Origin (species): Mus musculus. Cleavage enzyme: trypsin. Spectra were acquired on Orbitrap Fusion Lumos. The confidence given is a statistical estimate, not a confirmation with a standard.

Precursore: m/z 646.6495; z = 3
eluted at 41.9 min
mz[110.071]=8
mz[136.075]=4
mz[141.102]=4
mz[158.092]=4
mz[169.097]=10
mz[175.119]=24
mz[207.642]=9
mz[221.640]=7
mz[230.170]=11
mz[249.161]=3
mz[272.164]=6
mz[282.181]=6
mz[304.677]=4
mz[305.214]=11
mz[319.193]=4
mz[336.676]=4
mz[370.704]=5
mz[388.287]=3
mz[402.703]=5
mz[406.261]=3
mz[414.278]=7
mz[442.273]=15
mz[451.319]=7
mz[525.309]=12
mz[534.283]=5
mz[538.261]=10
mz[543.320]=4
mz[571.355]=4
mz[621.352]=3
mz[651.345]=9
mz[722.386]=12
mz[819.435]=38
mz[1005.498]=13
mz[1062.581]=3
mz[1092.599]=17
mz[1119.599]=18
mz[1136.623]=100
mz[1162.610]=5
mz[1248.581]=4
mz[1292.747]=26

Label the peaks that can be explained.
y1: 175.12
y4: 538.26
y5: 651.35
y6: 722.39
y7: 819.44
y9: 1005.50
y11: 1248.58
b1: 442.27
b1²⁺: 221.64
b2: 543.32
b2²⁺: 272.16
b4²⁺: 402.70
y1-NH3: 158.09
b2-H2O: 525.31
b3-H2O²⁺: 336.68
a1: 414.28
int PA-CO: 141.10
int PA: 169.10
int PAI: 282.18
H immonium: 110.07
Y immonium: 136.08
cleaved tag: 305.21

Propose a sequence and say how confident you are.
{"[TMTpro]-HTM[Oxidation]NEGEPAIYAER": 0.99}